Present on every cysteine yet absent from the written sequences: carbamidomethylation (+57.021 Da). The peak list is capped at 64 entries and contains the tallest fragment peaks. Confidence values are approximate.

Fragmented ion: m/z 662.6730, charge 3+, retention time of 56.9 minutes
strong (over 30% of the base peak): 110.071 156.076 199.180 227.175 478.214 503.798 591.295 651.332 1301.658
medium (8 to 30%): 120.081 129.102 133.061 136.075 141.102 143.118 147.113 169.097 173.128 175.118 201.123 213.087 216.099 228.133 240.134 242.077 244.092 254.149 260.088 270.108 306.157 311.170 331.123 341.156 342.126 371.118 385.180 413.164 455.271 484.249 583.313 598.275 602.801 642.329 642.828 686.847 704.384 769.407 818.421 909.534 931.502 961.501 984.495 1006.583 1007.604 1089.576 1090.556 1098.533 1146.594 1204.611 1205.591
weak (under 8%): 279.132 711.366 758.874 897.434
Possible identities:
  LLQDSGAPDGTLNIIHGQH 0.99
Modifications: none
Elemental formula: C85H136N26O29
Calculated monoisotopic mass: 1984.9967 Da
Error: +0.3 ppm
Backbone bonds with an ion: 13 of 18
From protein: Methylmalonate-semialdehyde/malonate-semialdehyde dehydrogenase [acylating], mitochondrial (ALDH6A1, Q02252)
Position in protein: 224-242
Observed mass: 1984.997 Da
Residues the ladder does not order: Q3-D4, S5-G6, G10-T11, G17-Q18
Annotation:
199.180 a2
651.332 y12 2+
156.076 y1
1301.658 y12
478.214 y4
591.295 y5
110.071 immonium H
227.175 b2
818.421 y7
341.156 y3
244.092 internal QD
213.087 internal PD
1089.576 y10
242.077 internal DSG-H2O
931.502 y8
642.828 y12-NH3 2+
216.099 internal SGA
228.133 internal LN
169.097 internal AP
704.384 y6
642.329 y12-H2O 2+
686.847 y13 2+
270.108 internal PDG
331.123 internal QDS
260.088 internal DSG
1204.611 y11
602.801 y11 2+
141.102 internal AP-CO
758.874 y15 2+
897.434 b9

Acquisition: The sample was prepared from Homo sapiens. Conditions of this sample: material: laser-microdissected kidney biopsy tissue (FFPE); clinical group: idiopathic nephrotic syndrome. Proteolysis: trypsin. Tandem mass spectra were obtained on Orbitrap Exploris 480 by means of HCD fragmentation.